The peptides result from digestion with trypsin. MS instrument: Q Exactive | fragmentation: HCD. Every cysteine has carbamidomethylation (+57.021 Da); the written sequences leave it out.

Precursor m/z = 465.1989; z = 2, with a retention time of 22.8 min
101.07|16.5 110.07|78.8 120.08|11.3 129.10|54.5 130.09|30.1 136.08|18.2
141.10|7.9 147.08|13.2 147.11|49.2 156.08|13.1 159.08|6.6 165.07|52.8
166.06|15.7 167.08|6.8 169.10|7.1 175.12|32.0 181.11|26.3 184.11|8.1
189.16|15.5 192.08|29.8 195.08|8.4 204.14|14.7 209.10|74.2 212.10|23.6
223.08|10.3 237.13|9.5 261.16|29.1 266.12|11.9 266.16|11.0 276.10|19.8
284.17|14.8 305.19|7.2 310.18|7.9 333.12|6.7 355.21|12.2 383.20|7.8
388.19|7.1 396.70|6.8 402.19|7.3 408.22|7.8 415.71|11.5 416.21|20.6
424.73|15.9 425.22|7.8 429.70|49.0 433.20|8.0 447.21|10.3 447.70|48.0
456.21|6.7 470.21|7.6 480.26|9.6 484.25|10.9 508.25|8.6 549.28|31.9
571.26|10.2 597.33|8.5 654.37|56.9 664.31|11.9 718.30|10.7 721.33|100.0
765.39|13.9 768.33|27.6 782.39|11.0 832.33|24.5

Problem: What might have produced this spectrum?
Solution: PNM[+15.9949]TCYK (prob. 90%)

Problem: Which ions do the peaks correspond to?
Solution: y1-H2O+ (129.10), y1-NH3+ (130.09), Y immonium (136.08), y1+ (147.11), a2+ (184.11), b2-NH3+ (195.08), b2+ (212.10), y2+ (310.18), parent-CH4SO++ (433.20), y3+ (470.21), y4+ (571.26), y5+ (718.30), y6-CH4SO+ (768.33), y6+ (832.33)

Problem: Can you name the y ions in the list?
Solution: y1, y2, y3, y4, y5 and y6.

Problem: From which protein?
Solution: Methylmalonate-semialdehyde/malonate-semialdehyde dehydrogenase [acylating], mitochondrial (ALDH6A1, Q02252, Homo sapiens), residues 409 to 415; it is shared, with other genes numbering 5.

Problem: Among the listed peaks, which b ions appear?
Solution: b2.